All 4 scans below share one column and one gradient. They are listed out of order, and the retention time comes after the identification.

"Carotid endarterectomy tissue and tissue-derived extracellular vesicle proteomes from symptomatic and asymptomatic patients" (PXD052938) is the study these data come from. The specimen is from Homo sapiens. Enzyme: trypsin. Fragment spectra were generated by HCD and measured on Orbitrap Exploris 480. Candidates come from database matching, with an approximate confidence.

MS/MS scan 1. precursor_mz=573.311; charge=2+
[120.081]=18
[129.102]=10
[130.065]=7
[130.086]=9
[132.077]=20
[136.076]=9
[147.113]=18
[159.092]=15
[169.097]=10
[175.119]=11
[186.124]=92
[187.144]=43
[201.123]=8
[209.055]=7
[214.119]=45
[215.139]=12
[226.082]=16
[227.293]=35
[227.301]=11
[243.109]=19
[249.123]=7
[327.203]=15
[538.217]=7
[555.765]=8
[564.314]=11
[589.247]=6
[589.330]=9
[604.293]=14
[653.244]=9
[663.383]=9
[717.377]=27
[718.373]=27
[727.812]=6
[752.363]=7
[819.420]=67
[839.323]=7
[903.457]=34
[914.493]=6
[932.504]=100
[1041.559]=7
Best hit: NVLTEESVVR
Estimated probability: 99%
Labelled peaks: 175.12 y1 | 589.33 y5 | 718.37 y6 | 819.42 y7 | 932.50 y8 | 214.12 b2 | 327.20 b3 | 914.49 y8-H2O | 186.12 a2 | 187.14 int. LT-CO | 215.14 int. LT
RT: 31.9 min

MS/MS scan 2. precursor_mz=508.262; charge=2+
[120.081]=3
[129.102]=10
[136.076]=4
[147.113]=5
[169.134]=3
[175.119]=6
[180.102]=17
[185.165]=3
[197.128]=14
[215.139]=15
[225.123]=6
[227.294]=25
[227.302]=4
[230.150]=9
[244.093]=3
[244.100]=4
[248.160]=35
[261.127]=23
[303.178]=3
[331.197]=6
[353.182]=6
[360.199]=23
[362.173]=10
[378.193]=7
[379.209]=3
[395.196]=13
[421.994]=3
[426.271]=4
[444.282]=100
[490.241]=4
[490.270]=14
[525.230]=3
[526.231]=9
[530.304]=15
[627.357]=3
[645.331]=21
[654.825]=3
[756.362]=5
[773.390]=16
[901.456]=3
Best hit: ELQDGIGQR
Estimated probability: 99%
Labelled peaks: 175.12 y1 | 303.18 y2 | 360.20 y3 | 530.30 y5 | 645.33 y6 | 773.39 y7 | 756.36 y7-NH3 | 378.19 y7-H2O 2+ | 225.12 b2-H2O | 353.18 b3-H2O | 525.23 b5-H2O | 215.14 a2
RT: 16.5 min

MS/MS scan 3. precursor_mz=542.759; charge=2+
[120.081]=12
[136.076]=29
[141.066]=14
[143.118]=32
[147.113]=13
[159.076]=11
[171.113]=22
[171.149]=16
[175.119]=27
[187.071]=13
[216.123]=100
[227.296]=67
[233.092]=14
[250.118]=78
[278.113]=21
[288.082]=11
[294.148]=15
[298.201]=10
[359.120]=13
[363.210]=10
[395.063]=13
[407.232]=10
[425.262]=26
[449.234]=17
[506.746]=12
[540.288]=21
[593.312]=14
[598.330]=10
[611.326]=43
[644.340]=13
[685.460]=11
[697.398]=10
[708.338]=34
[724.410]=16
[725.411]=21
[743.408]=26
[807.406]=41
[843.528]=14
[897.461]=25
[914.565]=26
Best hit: NYVDWIM[Oxidation]K
Estimated probability: 99%
Labelled peaks: 147.11 y1 | 294.15 y2 | 407.23 y3 | 593.31 y4 | 708.34 y5 | 807.41 y6 | 278.11 b2 | 644.34 y5-CH4SO | 743.41 y6-CH4SO | 250.12 a2 | 136.08 imm. Y
RT: 45.5 min

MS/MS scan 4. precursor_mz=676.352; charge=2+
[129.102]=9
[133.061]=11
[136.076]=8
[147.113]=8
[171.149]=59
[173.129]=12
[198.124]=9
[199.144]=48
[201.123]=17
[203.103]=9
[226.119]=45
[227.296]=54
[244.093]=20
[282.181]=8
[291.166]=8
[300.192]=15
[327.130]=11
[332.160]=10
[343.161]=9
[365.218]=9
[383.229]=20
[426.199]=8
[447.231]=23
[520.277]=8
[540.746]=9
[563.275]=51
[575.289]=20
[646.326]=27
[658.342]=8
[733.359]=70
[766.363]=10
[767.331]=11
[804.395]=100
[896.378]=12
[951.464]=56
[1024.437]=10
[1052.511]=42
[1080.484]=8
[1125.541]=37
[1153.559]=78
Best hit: VVTTFASAQGTGGR
Estimated probability: 99%
Labelled peaks: 447.23 y5 | 575.29 y6 | 646.33 y7 | 733.36 y8 | 804.40 y9 | 951.46 y10 | 1052.51 y11 | 1153.56 y12 | 199.14 b2 | 300.19 b3 | 282.18 b3-H2O | 383.23 b4-H2O | 171.15 a2 | 173.13 int. VT-CO | 201.12 int. VT | 203.10 int. TT
RT: 22.5 min